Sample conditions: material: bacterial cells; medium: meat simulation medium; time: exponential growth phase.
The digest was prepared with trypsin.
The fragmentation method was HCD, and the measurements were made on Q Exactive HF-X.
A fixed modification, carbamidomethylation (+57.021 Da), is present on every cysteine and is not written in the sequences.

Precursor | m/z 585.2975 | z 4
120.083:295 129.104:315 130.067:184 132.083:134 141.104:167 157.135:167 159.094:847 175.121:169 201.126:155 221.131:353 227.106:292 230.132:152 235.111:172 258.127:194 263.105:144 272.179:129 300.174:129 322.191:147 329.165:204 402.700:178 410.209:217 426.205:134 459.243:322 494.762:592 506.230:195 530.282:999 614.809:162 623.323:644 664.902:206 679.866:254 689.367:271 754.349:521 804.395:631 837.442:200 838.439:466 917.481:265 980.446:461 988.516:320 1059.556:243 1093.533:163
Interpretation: TFKDFDPELWAAIDQEKER - confident
Chemical formula: C106H156N26O34
Bond coverage: 10 of 18
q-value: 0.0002
Organism: Carnobacterium maltaromaticum
Measured neutral mass: 2337.161 Da
Residues the ladder does not order: T1-D6, Q15-E18
Annotation:
530.28,y9^2
159.09,imm. W
623.32,y10^2
804.40,y6
494.76,y8^2
754.35,b6
980.45,b8
221.13,a2
459.24,y7^2
988.52,y8
120.08,imm. F
227.11,int PE
689.37,y5
917.48,y7
679.87,y11^2
1059.56,y9
329.17,int WAA
506.23,int KDFD
258.13,int WA
402.70,y6^2
235.11,int DF-28
175.12,y1
1093.53,b9
614.81,y10-17^2
230.13,int WA-28
263.11,int DF
426.21,b7^2
300.17,int LW
272.18,int LW-28